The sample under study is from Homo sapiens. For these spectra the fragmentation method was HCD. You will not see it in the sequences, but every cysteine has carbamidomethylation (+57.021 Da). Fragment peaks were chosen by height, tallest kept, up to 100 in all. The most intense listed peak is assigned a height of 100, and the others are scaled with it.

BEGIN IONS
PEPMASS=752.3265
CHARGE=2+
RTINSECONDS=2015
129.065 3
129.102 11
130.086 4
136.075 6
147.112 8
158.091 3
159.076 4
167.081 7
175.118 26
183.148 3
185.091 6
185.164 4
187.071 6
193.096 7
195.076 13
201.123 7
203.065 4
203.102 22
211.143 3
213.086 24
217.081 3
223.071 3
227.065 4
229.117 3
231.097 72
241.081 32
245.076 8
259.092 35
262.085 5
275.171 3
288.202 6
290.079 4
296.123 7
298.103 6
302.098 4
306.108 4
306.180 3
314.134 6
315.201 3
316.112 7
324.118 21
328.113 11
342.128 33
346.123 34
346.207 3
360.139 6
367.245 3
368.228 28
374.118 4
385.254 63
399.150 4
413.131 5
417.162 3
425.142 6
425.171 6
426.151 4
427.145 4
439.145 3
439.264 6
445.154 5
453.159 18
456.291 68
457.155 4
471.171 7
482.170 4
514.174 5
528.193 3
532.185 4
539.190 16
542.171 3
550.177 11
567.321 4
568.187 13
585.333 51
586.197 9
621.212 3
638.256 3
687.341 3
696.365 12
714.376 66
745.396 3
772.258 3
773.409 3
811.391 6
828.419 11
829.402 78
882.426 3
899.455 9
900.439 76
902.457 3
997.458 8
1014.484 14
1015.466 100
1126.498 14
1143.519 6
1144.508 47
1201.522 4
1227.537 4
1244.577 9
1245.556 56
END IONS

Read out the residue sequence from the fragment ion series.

The precursor's neutral mass is 1502.638 Da, given m/z 752.3265 and charge 2+.

Series: y; read from: C-terminus; start: water plus a proton (19.018):
y1 175.118: +156.100 = R
y2 288.202: +113.084 = L/I
y3 385.254: +97.052 = P
y4 456.291: +71.037 = A
y5 585.333: +129.042 = E
y6 714.376: +129.043 = E
y7 829.402: +115.026 = a gap consistent with D
y8 900.439: +71.037 = A
y9 1015.466: +115.027 = D
y10 1144.508: +129.042 = E
y11 1245.556: +101.048 = T
Spacing between the final y ion and MH+: 258.09 = a gap consistent with E + E

b-ion series, N-terminus onward, starting at 1.007 (a proton):
b2 259.092: +258.085 = a gap consistent with E + E
b3 360.139: +101.047 = T

Putting the steps together: <gap 258.085>TEDA<gap 115.026>EEAPLR. This is not a full sequence. Each L may be isoleucine.

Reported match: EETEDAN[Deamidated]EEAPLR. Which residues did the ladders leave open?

EE weighs 258.085, for the gap of 258.085.
N[Deamidated] weighs 115.027, for the gap of 115.026.
Peptide mass: 1502.637 Da (calculated).

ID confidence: almost certain
Matched peaks:
m/z 158.091: y1-17
m/z 159.076: DA-28 internal
m/z 175.118: y1
m/z 183.148: PL-28 internal
m/z 187.071: DA internal
m/z 211.143: PL internal
m/z 217.081: ED-28 internal
m/z 227.065: ED-18 internal
m/z 231.097: a2
m/z 241.081: b2-18
m/z 245.076: ED internal
m/z 259.092: b2
m/z 288.202: y2
m/z 298.103: EDA-18 internal
m/z 302.098: DAN[Deamidated] internal
m/z 316.112: EDA internal
m/z 328.113: TED-18 internal
m/z 342.128: b3-18
m/z 346.123: TED internal
m/z 360.139: b3
m/z 367.245: y3-18
m/z 368.228: y3-17
m/z 374.118: N[Deamidated]EE internal
m/z 385.254: y3
m/z 417.162: TEDA internal
m/z 439.264: y4-17
m/z 445.154: AN[Deamidated]EE internal
m/z 456.291: y4
m/z 471.171: b4-18
m/z 567.321: y5-18
m/z 585.333: y5
m/z 586.197: b5-18
m/z 696.365: y6-18
m/z 714.376: y6
m/z 772.258: b7-18
m/z 811.391: y7-18
m/z 829.402: y7
m/z 882.426: y8-18
m/z 900.439: y8
m/z 997.458: y9-18
m/z 1015.466: y9
m/z 1126.498: y10-18
m/z 1144.508: y10
m/z 1227.537: y11-18
m/z 1245.556: y11